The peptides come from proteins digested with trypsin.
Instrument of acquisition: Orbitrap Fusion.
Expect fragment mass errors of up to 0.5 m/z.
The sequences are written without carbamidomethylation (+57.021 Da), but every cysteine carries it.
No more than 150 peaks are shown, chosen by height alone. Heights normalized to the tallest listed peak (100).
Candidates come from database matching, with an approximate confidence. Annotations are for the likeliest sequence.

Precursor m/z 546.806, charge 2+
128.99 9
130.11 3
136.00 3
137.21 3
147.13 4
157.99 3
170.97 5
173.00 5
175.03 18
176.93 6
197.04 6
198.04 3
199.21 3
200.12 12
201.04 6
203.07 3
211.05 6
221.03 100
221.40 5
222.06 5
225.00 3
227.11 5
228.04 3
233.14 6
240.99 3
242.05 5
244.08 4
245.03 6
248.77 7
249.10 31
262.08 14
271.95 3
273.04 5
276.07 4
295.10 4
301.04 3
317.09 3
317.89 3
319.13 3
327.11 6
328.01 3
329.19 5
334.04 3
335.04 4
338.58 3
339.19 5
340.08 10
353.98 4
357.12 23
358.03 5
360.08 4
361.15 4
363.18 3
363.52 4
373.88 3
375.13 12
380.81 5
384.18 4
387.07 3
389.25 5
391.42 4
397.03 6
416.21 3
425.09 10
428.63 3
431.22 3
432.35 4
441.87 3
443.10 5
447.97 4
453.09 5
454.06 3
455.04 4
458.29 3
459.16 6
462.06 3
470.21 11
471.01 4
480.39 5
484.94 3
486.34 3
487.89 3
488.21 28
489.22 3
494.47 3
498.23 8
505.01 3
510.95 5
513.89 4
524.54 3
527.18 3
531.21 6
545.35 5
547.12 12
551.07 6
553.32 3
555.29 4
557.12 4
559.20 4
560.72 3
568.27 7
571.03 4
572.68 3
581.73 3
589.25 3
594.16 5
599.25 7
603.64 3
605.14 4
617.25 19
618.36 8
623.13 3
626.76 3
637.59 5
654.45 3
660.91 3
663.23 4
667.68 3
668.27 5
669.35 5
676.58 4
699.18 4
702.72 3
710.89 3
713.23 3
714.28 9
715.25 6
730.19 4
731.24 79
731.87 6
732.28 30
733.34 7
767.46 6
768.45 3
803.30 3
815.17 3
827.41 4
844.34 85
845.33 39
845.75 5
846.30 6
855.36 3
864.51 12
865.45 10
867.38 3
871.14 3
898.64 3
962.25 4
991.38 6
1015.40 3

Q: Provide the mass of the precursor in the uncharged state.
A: Taking the proton mass 1.00728 off the m/z and then multiplying by 2 gives 1091.597 Da.

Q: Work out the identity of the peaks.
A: y1 at 175.03 | y2 at 262.08 | y3 at 375.13 | y4 at 488.21 | y5 at 617.25 | y6 at 731.24 | y7 at 844.34 | b2 at 249.10 | b5 at 605.14 | y4-H2O at 470.21 | y5-H2O at 599.25 | y6-NH3 at 714.28 | b4-NH3 at 459.16 | a2 at 221.03 | y3-H2O or y6-H2O++ at 357.12 | y4-H2O isotope at 471.01 | y4 isotope at 489.22 | y5 isotope at 618.36 | y7 isotope at 845.33

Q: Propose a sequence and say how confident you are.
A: TFLNEILSR
Estimated confidence: 99%

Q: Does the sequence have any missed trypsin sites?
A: The peptide contains none.

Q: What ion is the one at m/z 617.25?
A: The identity of the m/z 617.25 peak is y5: the last 5 residues (EILSR), charge 1+.